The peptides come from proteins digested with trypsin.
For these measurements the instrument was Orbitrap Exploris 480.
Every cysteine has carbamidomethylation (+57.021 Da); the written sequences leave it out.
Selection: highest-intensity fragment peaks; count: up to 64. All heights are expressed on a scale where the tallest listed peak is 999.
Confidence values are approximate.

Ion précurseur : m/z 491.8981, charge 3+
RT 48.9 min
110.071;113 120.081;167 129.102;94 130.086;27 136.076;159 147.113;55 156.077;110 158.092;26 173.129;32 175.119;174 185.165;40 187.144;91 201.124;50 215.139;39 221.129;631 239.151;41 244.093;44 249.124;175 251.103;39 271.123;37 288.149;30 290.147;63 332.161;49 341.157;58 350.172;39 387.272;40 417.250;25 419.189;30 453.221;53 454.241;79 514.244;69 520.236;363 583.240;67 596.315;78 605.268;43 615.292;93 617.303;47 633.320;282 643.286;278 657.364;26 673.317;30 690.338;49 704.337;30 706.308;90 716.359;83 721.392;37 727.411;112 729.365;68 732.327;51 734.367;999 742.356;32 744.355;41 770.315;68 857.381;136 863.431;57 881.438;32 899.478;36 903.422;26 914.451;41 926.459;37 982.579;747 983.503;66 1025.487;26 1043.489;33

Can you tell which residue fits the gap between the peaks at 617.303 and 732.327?
The two peaks differ by 115.024; this matches aspartate (D), residue mass 115.027.

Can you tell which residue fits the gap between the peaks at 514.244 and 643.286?
Observed 129.042, residue mass 129.043, matched to glutamate (E).

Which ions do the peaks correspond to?
110.07 imm. H, 136.08 imm. Y, 156.08 y1, 271.12 b2-NH3, 288.15 b2, 341.16 y3, 454.24 y4, 514.24 b4, 615.29 a5, 617.30 y5, 643.29 b5, 732.33 y6, 742.36 b6, 857.38 b7

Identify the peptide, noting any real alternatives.
1) MRPEEVDYINAH [almost certain, 99%]

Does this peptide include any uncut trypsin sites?
No site was missed.

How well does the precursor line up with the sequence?
Calculation gives m/z 491.8979, hence an error of +0.4 ppm.

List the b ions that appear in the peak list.
b2, b4, b5, b6 and b7.